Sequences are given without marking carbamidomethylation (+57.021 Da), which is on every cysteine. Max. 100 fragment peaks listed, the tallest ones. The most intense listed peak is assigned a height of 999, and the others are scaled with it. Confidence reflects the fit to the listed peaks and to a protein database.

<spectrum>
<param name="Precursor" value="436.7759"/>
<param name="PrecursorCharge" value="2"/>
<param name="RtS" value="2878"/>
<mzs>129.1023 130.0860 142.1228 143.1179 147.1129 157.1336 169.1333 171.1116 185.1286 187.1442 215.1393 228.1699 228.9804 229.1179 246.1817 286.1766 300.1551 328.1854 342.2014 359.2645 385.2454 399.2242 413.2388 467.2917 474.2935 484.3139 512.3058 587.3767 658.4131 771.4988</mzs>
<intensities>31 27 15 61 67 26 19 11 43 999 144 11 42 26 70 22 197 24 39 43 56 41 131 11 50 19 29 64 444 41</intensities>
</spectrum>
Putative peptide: TLALDIVK [0.99]
Molecular formula: C40H73N9O12
Calculated mass: 871.5379 Da
Intensity explained: 89%
Bonds covered: 7 of 7
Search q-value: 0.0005
Precursor neutral mass: 871.537 Da
Residues the ladder does not order: none
Assignments:
| m/z | ion |
|---|---|
| 187.14 | a2 |
| 658.41 | y6 |
| 300.16 | internal ALD |
| 215.14 | b2 |
| 413.24 | internal LALD |
| 246.18 | y2 |
| 147.11 | y1 |
| 587.38 | y5 |
| 474.29 | y4 |
| 359.26 | y3 |
| 185.13 | internal LA |
| 771.50 | y7 |
| 342.20 | internal LDI |
| 129.10 | y1-H2O |
| 130.09 | y1-NH3 |
| 229.12 | internal LD |
| 157.13 | internal LA-CO |
| 328.19 | internal DIV |
| 286.18 | b3 |
| 228.17 | y2-H2O |

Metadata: Recorded for this sample: organism: Metallosphaera javensis; material: whole cells; treatment: none (host monoculture). Cleavage enzyme: trypsin. The instrument was Orbitrap Exploris 480, and the fragmentation method was HCD.